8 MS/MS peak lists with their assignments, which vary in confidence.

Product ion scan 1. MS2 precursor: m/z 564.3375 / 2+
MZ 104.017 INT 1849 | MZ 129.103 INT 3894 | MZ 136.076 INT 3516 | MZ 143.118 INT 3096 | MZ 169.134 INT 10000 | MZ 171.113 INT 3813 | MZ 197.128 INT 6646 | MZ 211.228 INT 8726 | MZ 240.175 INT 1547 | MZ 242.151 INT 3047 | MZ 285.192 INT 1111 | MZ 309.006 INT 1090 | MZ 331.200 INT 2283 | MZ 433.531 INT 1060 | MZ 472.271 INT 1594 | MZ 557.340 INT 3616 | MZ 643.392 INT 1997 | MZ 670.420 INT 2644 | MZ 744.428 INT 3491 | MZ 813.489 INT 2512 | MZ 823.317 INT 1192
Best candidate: TLSIGVVVPDK [uncertain]
Fragment matches:
y5: 557.34
b5: 472.27
b7: 670.42
y1-H2O: 129.10
b2-H2O: 197.13

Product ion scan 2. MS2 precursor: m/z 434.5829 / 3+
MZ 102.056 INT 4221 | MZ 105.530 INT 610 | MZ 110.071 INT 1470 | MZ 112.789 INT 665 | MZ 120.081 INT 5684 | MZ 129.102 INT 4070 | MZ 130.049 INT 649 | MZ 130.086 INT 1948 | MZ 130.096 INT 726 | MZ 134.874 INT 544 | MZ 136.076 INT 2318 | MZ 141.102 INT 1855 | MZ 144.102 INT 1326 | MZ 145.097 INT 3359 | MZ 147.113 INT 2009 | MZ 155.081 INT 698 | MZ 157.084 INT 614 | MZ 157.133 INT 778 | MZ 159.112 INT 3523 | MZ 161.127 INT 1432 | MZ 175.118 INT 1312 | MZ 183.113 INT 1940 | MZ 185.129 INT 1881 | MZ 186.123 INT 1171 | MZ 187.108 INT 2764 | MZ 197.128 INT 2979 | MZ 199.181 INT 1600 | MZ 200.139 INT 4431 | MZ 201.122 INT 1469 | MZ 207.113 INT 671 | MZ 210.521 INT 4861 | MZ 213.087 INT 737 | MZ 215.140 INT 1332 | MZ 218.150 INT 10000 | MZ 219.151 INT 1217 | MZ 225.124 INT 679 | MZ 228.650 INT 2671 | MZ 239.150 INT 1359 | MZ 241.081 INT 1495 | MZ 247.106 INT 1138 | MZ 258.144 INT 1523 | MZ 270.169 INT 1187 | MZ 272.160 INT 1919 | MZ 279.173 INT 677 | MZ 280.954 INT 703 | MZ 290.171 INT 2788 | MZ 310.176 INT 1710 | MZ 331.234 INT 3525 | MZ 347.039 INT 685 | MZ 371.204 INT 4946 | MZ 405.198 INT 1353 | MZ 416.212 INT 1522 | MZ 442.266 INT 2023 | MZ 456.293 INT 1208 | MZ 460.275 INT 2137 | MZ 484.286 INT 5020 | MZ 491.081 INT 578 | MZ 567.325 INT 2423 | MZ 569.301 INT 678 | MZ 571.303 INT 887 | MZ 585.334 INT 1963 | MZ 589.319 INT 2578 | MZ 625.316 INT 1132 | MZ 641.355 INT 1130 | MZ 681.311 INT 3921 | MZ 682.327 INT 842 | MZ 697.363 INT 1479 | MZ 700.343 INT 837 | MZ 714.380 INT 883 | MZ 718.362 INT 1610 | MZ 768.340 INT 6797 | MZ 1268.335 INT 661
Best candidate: EKTGALLEEIAK [probable]
Formula: C57H100N14O20
Calculated monoisotopic mass: 1300.7238 Da
Precursor error: +2.3 ppm
Bonds covered: 7 of 11
Fragment matches:
y1: 147.11
y2: 218.15
y3: 331.23
y4: 460.28
y5: 589.32
b2: 258.14
b4: 416.21
y1-H2O: 129.10
y1-NH3: 130.09
y2-H2O: 200.14
y2-NH3: 201.12
y4-H2O: 442.27
y5-H2O: 571.30
a1: 102.06

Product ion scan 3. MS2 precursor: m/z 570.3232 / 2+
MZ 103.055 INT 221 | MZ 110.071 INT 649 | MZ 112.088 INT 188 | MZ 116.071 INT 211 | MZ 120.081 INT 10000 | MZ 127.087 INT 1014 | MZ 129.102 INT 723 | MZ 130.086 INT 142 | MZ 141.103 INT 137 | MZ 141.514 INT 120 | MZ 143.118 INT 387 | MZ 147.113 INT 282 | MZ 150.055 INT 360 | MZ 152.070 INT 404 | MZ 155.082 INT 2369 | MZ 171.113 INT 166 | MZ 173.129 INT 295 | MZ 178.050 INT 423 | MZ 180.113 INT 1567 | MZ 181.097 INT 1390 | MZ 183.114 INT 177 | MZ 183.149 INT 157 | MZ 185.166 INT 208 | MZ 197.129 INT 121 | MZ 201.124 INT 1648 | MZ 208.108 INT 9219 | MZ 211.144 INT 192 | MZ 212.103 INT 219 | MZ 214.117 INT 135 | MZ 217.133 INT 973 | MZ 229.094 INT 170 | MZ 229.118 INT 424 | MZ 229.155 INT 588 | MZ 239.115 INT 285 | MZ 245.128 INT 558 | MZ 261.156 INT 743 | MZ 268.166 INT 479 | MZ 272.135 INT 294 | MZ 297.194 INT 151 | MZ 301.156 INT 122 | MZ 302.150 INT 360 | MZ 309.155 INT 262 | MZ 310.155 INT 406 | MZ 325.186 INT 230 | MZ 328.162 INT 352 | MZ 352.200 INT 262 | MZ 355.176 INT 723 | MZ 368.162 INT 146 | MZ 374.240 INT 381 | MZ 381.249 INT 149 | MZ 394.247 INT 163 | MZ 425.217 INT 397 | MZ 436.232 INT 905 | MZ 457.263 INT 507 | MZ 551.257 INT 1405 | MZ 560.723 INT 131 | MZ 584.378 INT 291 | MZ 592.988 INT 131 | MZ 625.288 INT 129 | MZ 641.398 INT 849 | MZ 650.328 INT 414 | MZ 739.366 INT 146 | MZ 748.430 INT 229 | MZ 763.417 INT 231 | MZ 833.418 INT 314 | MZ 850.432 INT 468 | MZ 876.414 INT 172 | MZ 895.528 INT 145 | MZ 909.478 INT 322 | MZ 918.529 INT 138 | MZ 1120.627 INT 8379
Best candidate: unassigned

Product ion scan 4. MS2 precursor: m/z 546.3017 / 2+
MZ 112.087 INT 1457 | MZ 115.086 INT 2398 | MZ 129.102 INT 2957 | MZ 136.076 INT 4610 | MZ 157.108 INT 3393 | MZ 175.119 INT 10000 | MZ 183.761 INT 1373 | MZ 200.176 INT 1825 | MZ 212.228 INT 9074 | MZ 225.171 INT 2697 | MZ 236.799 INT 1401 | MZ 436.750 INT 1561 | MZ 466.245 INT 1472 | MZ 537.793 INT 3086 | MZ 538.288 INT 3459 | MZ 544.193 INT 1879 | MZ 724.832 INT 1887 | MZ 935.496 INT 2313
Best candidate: RIVQEQYR [favoured]
Fragment matches:
y1: 175.12
y3: 466.25
y7: 935.50
y1-H2O: 157.11
prec-NH3^2+: 537.79
R-NH3 immonium: 112.09
Y immonium: 136.08

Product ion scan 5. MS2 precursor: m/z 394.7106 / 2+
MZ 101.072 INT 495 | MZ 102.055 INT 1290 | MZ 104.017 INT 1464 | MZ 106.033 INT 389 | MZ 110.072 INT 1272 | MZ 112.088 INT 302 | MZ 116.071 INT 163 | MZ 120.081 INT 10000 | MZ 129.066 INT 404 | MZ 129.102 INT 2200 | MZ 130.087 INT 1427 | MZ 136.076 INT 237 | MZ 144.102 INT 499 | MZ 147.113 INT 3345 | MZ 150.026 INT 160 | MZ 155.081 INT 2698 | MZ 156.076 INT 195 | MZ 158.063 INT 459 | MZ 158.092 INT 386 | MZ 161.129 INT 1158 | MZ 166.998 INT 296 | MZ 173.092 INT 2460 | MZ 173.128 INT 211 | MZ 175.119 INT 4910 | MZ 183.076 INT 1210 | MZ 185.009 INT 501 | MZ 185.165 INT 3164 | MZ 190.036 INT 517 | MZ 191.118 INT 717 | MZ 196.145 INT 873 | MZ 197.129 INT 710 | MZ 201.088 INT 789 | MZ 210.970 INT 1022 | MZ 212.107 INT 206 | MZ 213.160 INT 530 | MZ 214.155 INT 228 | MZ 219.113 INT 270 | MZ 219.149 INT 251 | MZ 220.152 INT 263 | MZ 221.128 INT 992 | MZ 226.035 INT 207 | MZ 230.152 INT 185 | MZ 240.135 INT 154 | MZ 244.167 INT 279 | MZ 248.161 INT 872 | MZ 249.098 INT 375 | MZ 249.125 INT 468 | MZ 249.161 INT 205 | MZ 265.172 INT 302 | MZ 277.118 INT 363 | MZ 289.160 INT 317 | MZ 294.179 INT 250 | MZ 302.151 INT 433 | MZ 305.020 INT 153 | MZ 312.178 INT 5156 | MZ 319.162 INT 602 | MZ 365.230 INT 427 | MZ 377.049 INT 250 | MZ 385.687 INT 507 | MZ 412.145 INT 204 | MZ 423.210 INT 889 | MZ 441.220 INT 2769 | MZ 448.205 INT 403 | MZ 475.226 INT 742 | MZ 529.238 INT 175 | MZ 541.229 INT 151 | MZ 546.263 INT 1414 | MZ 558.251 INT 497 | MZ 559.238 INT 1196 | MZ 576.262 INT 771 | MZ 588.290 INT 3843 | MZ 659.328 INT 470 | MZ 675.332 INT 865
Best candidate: LVQEGDK [probable]
Formula: C33H57N9O13
Calculated monoisotopic mass: 787.4076 Da
Precursor error: -1.2 ppm
Bonds covered: 5 of 6
Fragment matches:
y1: 147.11
y3: 319.16
y4: 448.21
y5: 576.26
y6: 675.33
b2: 213.16
y1-H2O: 129.10
y1-NH3: 130.09
y5-H2O: 558.25
y5-NH3: 559.24
a2: 185.17
Q immonium: 101.07
E immonium: 102.06

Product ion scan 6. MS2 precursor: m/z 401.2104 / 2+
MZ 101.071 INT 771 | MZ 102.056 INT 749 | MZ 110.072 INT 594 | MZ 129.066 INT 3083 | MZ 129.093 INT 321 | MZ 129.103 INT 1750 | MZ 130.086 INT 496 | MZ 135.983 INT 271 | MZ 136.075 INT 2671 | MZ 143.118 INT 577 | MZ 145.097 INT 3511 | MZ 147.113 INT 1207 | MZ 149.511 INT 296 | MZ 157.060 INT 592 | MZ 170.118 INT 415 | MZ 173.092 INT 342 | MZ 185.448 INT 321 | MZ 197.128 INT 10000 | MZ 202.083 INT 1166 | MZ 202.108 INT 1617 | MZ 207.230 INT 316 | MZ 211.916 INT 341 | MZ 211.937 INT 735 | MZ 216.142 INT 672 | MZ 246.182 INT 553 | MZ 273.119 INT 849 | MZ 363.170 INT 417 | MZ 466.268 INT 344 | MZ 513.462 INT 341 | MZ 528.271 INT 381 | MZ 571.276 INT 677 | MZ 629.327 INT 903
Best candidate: TAYGYVK [favoured]
Fragment matches:
y1: 147.11
y2: 246.18
y4: 466.27
y5: 629.33
b2: 173.09
y1-H2O: 129.10
y1-NH3: 130.09
a2: 145.10
Y immonium: 136.08

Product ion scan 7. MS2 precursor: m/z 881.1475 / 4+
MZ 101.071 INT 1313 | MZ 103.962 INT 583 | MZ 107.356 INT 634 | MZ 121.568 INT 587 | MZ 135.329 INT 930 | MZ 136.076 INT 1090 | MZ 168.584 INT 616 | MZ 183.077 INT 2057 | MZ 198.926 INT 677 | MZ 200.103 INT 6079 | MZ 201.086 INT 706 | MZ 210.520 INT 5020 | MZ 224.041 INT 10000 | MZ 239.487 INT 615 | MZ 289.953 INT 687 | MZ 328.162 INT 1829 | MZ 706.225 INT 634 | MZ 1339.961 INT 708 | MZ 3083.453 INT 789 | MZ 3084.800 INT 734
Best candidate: unidentified

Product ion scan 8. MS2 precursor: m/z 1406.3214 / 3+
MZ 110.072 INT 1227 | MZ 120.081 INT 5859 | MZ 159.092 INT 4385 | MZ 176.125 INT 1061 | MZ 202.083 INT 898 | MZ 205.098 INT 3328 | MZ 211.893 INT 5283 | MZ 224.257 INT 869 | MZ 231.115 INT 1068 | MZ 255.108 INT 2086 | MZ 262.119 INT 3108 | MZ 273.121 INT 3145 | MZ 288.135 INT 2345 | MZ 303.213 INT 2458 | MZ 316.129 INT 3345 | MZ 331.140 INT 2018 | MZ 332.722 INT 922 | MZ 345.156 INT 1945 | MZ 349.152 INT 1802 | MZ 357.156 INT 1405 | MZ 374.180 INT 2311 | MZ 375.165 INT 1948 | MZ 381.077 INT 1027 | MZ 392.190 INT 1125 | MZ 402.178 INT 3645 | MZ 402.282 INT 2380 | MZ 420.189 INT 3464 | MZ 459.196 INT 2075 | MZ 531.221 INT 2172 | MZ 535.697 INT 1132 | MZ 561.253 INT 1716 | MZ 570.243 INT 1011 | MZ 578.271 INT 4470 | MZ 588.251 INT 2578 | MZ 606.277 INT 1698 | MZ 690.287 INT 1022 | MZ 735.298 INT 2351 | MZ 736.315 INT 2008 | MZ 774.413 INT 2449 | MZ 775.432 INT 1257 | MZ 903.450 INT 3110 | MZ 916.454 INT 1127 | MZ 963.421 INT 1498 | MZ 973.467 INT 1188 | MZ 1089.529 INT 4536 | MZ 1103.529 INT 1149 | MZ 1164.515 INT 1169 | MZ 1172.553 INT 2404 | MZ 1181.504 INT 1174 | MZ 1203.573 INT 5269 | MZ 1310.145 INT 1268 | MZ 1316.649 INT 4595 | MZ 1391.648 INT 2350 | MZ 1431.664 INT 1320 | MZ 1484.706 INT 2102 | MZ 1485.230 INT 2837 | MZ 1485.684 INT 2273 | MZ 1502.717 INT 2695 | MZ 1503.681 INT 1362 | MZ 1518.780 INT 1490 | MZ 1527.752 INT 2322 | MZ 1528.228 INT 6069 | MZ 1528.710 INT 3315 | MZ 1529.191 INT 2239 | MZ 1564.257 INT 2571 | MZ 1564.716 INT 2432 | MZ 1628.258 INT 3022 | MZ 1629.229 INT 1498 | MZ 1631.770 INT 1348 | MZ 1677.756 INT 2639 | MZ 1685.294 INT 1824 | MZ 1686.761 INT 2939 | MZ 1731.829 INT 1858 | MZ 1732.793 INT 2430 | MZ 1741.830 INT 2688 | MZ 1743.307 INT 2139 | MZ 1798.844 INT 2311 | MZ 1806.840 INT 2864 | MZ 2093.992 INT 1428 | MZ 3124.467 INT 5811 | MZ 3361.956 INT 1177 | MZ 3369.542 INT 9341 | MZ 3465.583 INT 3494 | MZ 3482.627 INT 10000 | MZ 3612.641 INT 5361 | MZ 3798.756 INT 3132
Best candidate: FGGSAWELDEASGQYYLHLFDVTQADLNWENEEVRK [secure]
Formula: C190H270N48O62
Calculated monoisotopic mass: 4215.9450 Da
Precursor error: -0.6 ppm
Bonds covered: 22 of 35
Fragment matches:
y2: 303.21
y3: 402.28
y6: 774.41
y7: 903.45
y8: 1089.53
y9: 1203.57
y10: 1316.65
y11: 1431.66
y12: 1502.72
y14: 1731.83
y16^2+: 973.47
y18^2+: 1103.53
y21^2+: 1310.15
y25^2+: 1527.75
y28: 3369.54
y28^2+: 1685.29
y29: 3482.63
y29^2+: 1741.83
b2: 205.10
b3: 262.12
b4: 349.15
b5: 420.19
b6: 606.28
b7: 735.30
b9: 963.42
b28^2+: 1564.72
y12-H2O: 1484.71
y12-NH3: 1485.68
y29-NH3: 3465.58
y29-H2O^2+: 1732.79
b4-H2O: 331.14
b5-H2O: 402.18
b6-H2O: 588.25
a5: 392.19
a6: 578.27
internal GGS: 202.08
internal SGQ-H2O: 255.11
internal SGQ: 273.12
internal WE-CO: 288.14
internal WE: 316.13
internal SAW: 345.16
H immonium: 110.07
F immonium: 120.08
W immonium: 159.09

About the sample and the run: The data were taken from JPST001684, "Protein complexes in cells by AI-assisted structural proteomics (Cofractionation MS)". Origin (species): Bacillus subtilis subsp. subtilis str. 168. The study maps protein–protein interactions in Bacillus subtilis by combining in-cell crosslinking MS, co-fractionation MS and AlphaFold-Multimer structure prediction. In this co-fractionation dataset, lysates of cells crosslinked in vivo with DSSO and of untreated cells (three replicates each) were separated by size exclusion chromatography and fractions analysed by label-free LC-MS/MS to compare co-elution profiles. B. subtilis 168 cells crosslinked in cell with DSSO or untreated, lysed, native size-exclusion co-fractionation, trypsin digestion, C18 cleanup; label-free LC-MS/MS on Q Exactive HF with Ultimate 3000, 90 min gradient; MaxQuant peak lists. The enzyme used for digestion was trypsin.